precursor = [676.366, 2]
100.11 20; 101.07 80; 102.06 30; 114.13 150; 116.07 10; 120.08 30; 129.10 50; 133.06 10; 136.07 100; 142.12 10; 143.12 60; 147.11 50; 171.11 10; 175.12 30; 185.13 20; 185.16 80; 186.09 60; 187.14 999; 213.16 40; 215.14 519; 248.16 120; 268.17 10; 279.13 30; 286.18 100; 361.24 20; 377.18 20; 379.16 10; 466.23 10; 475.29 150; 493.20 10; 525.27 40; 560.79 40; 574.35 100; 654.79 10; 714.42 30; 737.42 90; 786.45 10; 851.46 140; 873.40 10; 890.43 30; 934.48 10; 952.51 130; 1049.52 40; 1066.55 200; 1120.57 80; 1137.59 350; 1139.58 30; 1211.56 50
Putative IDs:
1. TLANTNYVNITK (firm, 99%)
PTMs: none; Calculated mass: 1350.7143 Da; Intensity explained: 82%; Protein match: Potassium voltage-gated channel subfamily A member 2 (Kcna2, P63141); Species: Mus musculus; Observed mass: 1350.717 Da; Peptide ends: one end was not made by the enzyme; Order taken from the database: T1-L2
Peaks accounted for:
mz,ion
187.14,a2
215.14,b2
1137.59,y10
1066.55,y9
475.29,y4
851.46,y7
952.51,y8
248.16,y2
136.07,imm(Y)
286.18,b3
574.35,y5
737.42,y6
1120.57,y10-NH3
186.09,AN internal
129.10,y1-H2O
147.11,y1
525.27,y9-NH3(2+)
560.79,y10-NH3(2+)
1049.52,y9-NH3
185.13,LA internal
361.24,y3
377.18,NYV internal
268.17,b3-H2O
379.16,TNY internal
493.20,NTNY internal

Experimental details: organism=Mus musculus. The sample: material: brain. The protease used was trypsin. Note that the instrument was Q Exactive.